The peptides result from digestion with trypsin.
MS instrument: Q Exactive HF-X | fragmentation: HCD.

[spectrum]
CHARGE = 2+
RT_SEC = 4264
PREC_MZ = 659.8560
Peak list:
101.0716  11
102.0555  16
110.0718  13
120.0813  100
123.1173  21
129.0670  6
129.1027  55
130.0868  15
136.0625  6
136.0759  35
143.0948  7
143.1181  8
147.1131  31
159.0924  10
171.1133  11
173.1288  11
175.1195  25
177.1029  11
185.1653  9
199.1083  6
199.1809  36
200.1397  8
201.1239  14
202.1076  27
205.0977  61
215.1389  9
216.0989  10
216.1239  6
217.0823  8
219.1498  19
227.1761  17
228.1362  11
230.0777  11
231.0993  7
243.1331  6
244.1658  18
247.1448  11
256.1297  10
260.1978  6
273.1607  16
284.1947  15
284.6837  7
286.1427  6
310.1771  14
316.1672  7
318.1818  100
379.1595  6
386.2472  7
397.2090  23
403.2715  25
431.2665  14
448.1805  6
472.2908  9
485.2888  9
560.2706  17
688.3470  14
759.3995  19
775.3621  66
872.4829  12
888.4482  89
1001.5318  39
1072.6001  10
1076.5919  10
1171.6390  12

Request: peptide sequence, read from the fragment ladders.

The uncharged mass of the precursor at m/z 659.8560 (2+) is 1317.697 Da.

With water plus a proton (19.018) as the starting point, the y ladder from the C-terminus reads:
y1 147.1131: +128.0953 = K
y2 310.1771: +163.0640 = Y
y3 397.2090: +87.0319 = S
y4 560.2706: +163.0616 = Y
y6 775.3621: +215.0915 = a gap (could be N + T, or Q + S, in either order)
y7 888.4482: +113.0861 = L/I
y8 1001.5318: +113.0836 = L/I
y10 1171.6390: +170.1072 = a gap (could be A + V, or G + L/I, in either order)
Delta mass, final y ion to intact peptide (MH+): 147.07 = F

Beginning at a proton (1.007), read the b ions from the N-terminus:
b2 205.0977: +204.0904 = a gap (could be F + G, in either order)
b3 318.1818: +113.0841 = L/I
b4 431.2665: +113.0847 = L/I

b 205.0977 plus y 1171.6390 differs from the neutral mass plus two protons by 57.02 = G

What the steps support is FGLLL(215.0915 Da)YSYK; they leave the rest open. L = Leu or Ile.

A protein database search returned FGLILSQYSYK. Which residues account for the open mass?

SQ weighs 215.091, for the gap of 215.0915.
Total: 1317.697 Da calculated, 1317.697 Da from the precursor.

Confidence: very high
Labelled peaks:
  147.11 y1
  310.18 y2
  397.21 y3
  560.27 y4
  775.36 y6
  888.45 y7
  1001.53 y8
  1171.64 y10
  205.10 b2
  318.18 b3
  431.27 b4
  129.10 y1-H2O
  130.09 y1-NH3
  177.10 a2
  403.27 a4
  143.12 internal GL-CO
  171.11 internal GL
  173.13 internal LS-CO
  199.18 internal LI-CO
  201.12 internal LS
  216.10 internal SQ
  227.18 internal LI
  379.16 internal SQY
  101.07 imm Q
  120.08 imm F
  136.08 imm Y